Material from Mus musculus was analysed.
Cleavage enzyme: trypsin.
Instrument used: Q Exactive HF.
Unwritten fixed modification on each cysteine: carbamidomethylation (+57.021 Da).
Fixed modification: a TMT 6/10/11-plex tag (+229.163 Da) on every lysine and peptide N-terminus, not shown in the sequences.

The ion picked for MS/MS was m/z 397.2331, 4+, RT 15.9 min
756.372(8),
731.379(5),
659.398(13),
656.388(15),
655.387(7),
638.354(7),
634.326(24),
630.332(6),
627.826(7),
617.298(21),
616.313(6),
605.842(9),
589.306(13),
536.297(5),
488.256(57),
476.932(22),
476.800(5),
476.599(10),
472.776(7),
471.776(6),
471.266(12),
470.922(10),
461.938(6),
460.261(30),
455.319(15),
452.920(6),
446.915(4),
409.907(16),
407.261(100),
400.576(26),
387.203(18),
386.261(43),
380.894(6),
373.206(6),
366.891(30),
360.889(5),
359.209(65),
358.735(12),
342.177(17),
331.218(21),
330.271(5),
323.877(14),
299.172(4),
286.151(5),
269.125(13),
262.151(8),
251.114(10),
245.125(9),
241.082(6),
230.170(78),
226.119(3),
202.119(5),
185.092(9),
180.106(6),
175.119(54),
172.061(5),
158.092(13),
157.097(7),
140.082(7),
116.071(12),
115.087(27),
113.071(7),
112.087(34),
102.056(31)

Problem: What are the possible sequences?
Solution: EEERPKPSR - very high

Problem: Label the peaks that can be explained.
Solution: y5++ at 407.26, cleaved tag at 230.17, b2 at 488.26, y1 at 175.12, immonium R-NH3 at 112.09, immonium E at 102.06, a2 at 460.26, y7+++ at 366.89, a1 at 331.22, b3 at 617.30, b4++ at 387.20, y3-NH3 at 342.18, b6+++ at 409.91, int. PK at 455.32, y6+++ at 323.88, y1-NH3 at 158.09, a3 at 589.31, b8+++ at 471.27, y4++ at 358.74, b6-NH3++ at 605.84, y2-NH3 at 245.13, int. PS at 185.09, b4-NH3 at 756.37, y2 at 262.15, int. PS-CO at 157.10, y3++ at 180.11, int. ER at 286.15, y6-NH3++ at 476.80

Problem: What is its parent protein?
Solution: Troponin T, slow skeletal muscle (Tnnt1, O88346), residues 36 to 44.

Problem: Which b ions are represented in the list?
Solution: b2, b3, b4, b6 and b8.